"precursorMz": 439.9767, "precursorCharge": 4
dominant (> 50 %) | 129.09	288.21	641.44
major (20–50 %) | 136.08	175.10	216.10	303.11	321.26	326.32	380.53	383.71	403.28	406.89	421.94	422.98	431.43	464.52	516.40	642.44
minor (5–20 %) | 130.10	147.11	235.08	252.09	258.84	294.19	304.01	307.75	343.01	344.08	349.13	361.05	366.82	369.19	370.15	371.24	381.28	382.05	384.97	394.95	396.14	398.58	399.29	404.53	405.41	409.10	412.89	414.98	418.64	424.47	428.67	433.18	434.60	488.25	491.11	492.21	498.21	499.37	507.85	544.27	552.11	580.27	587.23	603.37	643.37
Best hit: M(ox)REM(ox)YSASKPLKGAR (confidence 99%)
Modified residues: oxidation on M1 and oxidation on M4; Precursor mass error: +1.0 ppm; Explained intensity: 24%; From protein: Adenosylhomocysteinase (Ahcy, P50247); Residues: 35-49; Species: Mus musculus; Measured neutral mass: 1755.878 Da
Assigned peaks:
- 175.10: y1 +R
- 303.11: y3 +GA
- 544.27: y5 +LK
- 641.44: y6 +P
- 464.52: y9++ +ASK
- 507.85: y10++ +S
- 433.18: b3 +M(ox)RE
- 580.27: b4 +M(ox)
- 136.08: Y immonium
- 642.44: y6 M+1

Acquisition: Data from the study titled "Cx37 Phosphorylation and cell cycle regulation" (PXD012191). This sample is of Mus musculus origin. Sample details: strain: iRin37-WT (rat insulinoma cell line); material: cells, immunoprecipitated Cx37 gel band; genotype: doxycycline-inducible wild type Cx37; time: 24 h doxycycline induction; extract: Cx37 immunoprecipitation, in-gel trypsin digest. Spectra were acquired on Orbitrap Fusion Lumos. Fragments were measured at unit resolution, so match them within 0.5 m/z.